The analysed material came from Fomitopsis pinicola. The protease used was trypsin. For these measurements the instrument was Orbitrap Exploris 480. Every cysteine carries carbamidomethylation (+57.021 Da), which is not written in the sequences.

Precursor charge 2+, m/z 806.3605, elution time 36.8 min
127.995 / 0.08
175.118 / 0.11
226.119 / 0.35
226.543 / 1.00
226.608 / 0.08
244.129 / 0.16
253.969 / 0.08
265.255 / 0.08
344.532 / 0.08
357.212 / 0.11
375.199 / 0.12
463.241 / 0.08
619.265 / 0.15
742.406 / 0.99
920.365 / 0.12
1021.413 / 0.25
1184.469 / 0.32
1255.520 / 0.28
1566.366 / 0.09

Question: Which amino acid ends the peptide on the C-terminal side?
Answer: Arginine (R).

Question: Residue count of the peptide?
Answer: It has 15 residues.

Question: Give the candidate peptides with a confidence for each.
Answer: ATALAYTDADEDAER
Confidence: secure, 99%

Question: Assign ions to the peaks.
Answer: 175.118 y1; 226.119 b3-H2O; 244.129 b3; 357.212 b4; 375.199 y3; 619.265 y5; 920.365 y8; 1021.413 y9; 1184.469 y10; 1255.520 y11

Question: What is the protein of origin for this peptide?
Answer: Autophagy-related protein 3 (DAEQUDRAFT_749816, A0A165SD90, Daedalea quercina), residues 81 to 95; number of other genes with the same peptide: 1.

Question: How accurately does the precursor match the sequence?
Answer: Calc. m/z 806.3603, error +0.3 ppm.